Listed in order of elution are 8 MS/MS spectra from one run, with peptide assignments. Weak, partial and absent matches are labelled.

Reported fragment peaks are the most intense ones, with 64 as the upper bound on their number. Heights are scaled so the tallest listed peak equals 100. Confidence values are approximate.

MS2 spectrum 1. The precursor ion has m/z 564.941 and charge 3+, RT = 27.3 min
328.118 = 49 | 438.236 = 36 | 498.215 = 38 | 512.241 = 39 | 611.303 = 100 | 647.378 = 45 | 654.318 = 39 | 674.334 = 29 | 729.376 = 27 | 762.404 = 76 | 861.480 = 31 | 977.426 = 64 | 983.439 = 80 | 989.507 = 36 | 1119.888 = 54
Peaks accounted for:
| m/z | ion |
|---|---|
| 438.236 | y3 |
| 654.318 | y5 |
| 983.439 | y8 |
| 512.241 | b5 |
| 611.303 | b6 |
Candidates, best first:
1. LADPDVVSNQSEYQK	very likely, 90%
PTMs: none
Backbone bonds with an ion: 5 of 14

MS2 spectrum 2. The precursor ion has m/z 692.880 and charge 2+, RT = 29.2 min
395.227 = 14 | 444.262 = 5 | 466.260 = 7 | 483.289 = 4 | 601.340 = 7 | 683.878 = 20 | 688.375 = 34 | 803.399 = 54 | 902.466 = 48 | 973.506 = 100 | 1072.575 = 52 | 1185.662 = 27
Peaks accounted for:
| m/z | ion |
|---|---|
| 483.289 | y5 |
| 601.340 | b6 |
| 688.375 | b7 |
| 803.399 | b8 |
| 902.466 | b9 |
| 683.878 | parent-18(2+) |
Candidates, best first:
1. KNVTASSDVPAAPK	very likely, 90%
PTMs: none
Backbone bonds with an ion: 4 of 13

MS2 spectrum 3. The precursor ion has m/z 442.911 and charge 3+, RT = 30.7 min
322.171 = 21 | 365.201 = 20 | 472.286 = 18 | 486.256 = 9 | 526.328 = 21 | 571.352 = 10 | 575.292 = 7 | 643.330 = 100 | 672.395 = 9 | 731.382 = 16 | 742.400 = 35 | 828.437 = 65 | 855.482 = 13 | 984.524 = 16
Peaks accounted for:
| m/z | ion |
|---|---|
| 643.330 | y5 |
| 322.171 | y5(2+) |
| 742.400 | y6 |
| 855.482 | y7 |
| 984.524 | y8 |
Candidates, best first:
1. VSGVEIVPHFSR	very likely, 90%
PTMs: none
Backbone bonds with an ion: 4 of 11

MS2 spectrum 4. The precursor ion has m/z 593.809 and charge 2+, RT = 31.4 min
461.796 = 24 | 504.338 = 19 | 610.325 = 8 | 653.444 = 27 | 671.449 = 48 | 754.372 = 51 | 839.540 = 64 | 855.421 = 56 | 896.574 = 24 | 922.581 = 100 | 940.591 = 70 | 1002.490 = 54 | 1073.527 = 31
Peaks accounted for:
| m/z | ion |
|---|---|
| 610.325 | y6 |
| 754.372 | y8 |
| 855.421 | y9 |
| 1002.490 | y10 |
| 1073.527 | y11 |
Candidates, best first:
1. IAFTGSFATGSK	very likely, 90%
PTMs: none
Backbone bonds with an ion: 5 of 11

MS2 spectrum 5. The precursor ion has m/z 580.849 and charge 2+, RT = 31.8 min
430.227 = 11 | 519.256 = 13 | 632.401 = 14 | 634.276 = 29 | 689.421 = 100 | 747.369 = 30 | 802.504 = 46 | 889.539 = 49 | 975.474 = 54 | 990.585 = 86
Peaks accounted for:
| m/z | ion |
|---|---|
| 632.401 | y6 |
| 689.421 | y7 |
| 802.504 | y8 |
| 889.539 | y9 |
| 990.585 | y10 |
Candidates, best first:
1. AVTSLGSTLAIK	very likely, 90%
PTMs: none
Backbone bonds with an ion: 5 of 11

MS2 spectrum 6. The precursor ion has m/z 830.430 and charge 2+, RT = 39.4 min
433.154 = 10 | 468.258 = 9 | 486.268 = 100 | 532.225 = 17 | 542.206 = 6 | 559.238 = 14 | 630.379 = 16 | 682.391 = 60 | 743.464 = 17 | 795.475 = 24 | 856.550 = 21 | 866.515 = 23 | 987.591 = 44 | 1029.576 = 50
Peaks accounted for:
| m/z | ion |
|---|---|
| 486.268 | y6 |
| 682.391 | y8 |
| 795.475 | y9 |
| 866.515 | y10 |
| 1029.576 | y11 |
| 532.225 | b4 |
| 433.154 | int(WMD) |
Candidates, best first:
1. VWMDVYALPVPGAGGK	very likely, 90%
PTMs: none
Backbone bonds with an ion: 6 of 15

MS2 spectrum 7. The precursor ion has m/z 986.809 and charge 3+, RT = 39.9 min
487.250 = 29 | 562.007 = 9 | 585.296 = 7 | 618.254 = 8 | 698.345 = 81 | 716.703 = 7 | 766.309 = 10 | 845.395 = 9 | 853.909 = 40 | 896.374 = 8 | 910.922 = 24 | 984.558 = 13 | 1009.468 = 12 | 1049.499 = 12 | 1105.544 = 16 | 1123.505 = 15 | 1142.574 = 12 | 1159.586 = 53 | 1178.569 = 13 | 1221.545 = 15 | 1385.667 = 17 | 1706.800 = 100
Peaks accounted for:
| m/z | ion |
|---|---|
| 487.250 | y4 |
| 698.345 | y6 |
| 1159.586 | y10 |
| 1706.800 | y15 |
| 853.909 | y15(2+) |
| 910.922 | y16(2+) |
| 1105.544 | y19(2+) |
| 1142.574 | y10-17 |
| 845.395 | y15-17(2+) |
| 1385.667 | y25-18(2+) |
Candidates, best first:
1. LGADTFGSLYLNPDGMFPNHIPNPENK	toss-up, 60%
2. none of these	toss-up, 40%

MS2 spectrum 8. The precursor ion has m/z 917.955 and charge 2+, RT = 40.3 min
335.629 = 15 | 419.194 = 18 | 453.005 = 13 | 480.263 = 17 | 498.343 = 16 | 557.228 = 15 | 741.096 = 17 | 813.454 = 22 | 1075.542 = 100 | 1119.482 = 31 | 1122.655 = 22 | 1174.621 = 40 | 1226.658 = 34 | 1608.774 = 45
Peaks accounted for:
| m/z | ion |
|---|---|
| 813.454 | y7 |
| 1075.542 | y9 |
| 1174.621 | y10 |
| 419.194 | b4 |
Candidates, best first:
1. FGVDNQVDFYAVSFVK	very likely, 90%
PTMs: none
Backbone bonds with an ion: 4 of 15

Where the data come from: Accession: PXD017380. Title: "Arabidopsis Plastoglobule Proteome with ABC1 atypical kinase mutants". The sample was obtained from Arabidopsis thaliana. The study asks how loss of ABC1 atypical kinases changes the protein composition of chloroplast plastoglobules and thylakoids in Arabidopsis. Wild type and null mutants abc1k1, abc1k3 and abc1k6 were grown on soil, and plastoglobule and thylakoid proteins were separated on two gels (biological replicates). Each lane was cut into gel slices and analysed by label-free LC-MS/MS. Proteolysis was carried out with trypsin. Measured on Q Exactive.